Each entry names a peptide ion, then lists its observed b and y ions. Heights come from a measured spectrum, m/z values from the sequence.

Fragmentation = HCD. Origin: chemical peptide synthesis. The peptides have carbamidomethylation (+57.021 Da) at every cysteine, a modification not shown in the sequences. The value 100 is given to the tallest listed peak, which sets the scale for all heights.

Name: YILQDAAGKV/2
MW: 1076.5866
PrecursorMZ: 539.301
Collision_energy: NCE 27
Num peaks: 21
118.086 1 y1
246.181 2 y2
277.155 40 b2
303.203 5 y3
344.685 1 y7^2
374.240 4 y4
390.239 5 b3
401.227 10 y8^2
445.277 5 y5
457.769 2 y9^2
480.761 1 b9^2
518.297 1 b4
560.304 15 y6
633.324 1 b5
688.362 21 y7
704.361 1 b6
775.398 1 b7
801.446 100 y8
832.420 2 b8
914.531 8 y9
960.515 1 b9

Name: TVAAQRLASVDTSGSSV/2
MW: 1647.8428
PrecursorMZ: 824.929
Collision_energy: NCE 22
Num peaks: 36
201.123 7 b2
205.118 12 y2
272.160 5 b3
292.150 7 y3
343.198 3 b4
349.172 9 y4
436.204 18 y5
471.256 2 b5
537.251 16 y6
556.807 1 b11^2
607.330 6 b12^2
627.357 9 b6
650.846 5 b13^2
652.278 62 y7
679.357 6 b14^2
689.352 4 y14^2
722.873 23 b15^2
724.871 12 y15^2
740.441 14 b7
751.347 12 y8
766.389 14 b16^2
811.478 66 b8
838.379 36 y9
898.510 17 b9
909.416 8 y10
997.579 100 b10
1022.500 4 y11
1112.606 18 b11
1178.601 4 y12
1213.654 18 b12
1300.686 17 b13
1306.660 4 y13
1357.707 8 b14
1377.697 4 y14
1444.739 6 b15
1448.734 4 y15

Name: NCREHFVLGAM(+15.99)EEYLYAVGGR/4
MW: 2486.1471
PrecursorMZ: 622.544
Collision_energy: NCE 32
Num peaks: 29
175.119 4 y1
232.140 1 y2
289.162 10 y3
311.669 1 y6^2
349.145 1 b5^2
388.230 15 y4
422.680 3 b6^2
444.538 2 b11^3
459.267 23 y5
472.214 3 b7^2
487.552 3 b12^3
528.756 2 b8^2
530.566 2 b13^3
557.267 6 b9^2
578.785 2 y10^2
592.785 13 b10^2
622.331 100 y6
643.317 1 y17^3
666.303 11 b11^2
697.283 3 b5
730.824 12 b12^2
735.415 9 y7
795.345 24 b13^2
876.877 12 b14^2
898.478 7 y8
933.419 4 b15^2
943.420 3 b7
1056.504 4 b8
1184.563 1 b10

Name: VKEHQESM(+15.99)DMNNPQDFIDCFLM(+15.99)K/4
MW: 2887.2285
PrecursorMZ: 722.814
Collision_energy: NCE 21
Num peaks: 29
147.113 7 y1
294.148 6 y2
357.669 3 y5^2
407.232 5 y3
415.183 8 y6^2
471.725 10 y7^2
487.203 4 b12^3
519.554 12 b13^3
545.259 9 y8^2
554.301 6 y4
562.240 11 b14^3
600.582 42 b15^3
616.258 4 b10^2
649.605 13 b16^3
673.279 7 b11^2
715.328 34 y11^2
725.642 4 b18^3
730.301 100 b12^2
778.827 3 b13^2
829.358 64 y6
829.371 64 y13^2
842.856 13 b14^2
900.370 46 b15^2
942.442 26 y7
973.904 35 b16^2
1089.511 17 y8
1167.975 3 b19^2
1204.538 22 y9
1241.509 3 b20^2

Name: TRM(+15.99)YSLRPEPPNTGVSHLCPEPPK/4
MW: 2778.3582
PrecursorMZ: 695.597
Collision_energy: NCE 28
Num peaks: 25
147.113 10 y1
171.113 5 y3^2
244.166 26 y2
341.218 88 y3
489.247 12 y8^2
532.763 23 y9^2
567.314 12 y5
575.787 17 b9^2
647.320 11 b17^3
685.014 17 b18^3
727.344 22 y6
738.358 42 b19^3
792.399 30 y21^3
808.896 21 b14^2
813.723 100 b21^3
815.406 21 y15^2
840.428 18 y7
841.410 11 y22^3
858.430 18 b15^2
901.946 27 b16^2
928.454 10 y17^2
970.476 11 b17^2
977.487 12 y8
1027.018 11 b18^2
1064.519 9 y9

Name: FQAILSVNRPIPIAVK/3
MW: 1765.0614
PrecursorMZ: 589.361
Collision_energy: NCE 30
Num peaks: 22
147.113 12 y1
159.113 2 y3^2
246.181 7 y2
276.134 41 b2
317.218 6 y3
347.171 19 b3
430.302 1 y4
447.300 1 y8^2
460.255 3 b4
504.322 1 y9^2
527.355 8 y5
553.856 3 y10^2
597.372 17 y11^2
653.914 32 y12^2
710.456 25 y13^2
737.492 3 y7
745.974 100 y14^2
810.004 7 y15^2
1007.636 1 y9
1106.704 1 y10
1193.736 2 y11
1306.821 1 y12

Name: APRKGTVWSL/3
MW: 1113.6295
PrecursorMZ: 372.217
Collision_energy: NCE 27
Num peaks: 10
132.102 100 y1
169.097 4 b2
219.134 31 y2
325.198 4 b3
355.719 20 b7^2
448.759 13 b8^2
492.275 59 b9^2
510.315 3 b5
611.362 11 b6
710.431 20 b7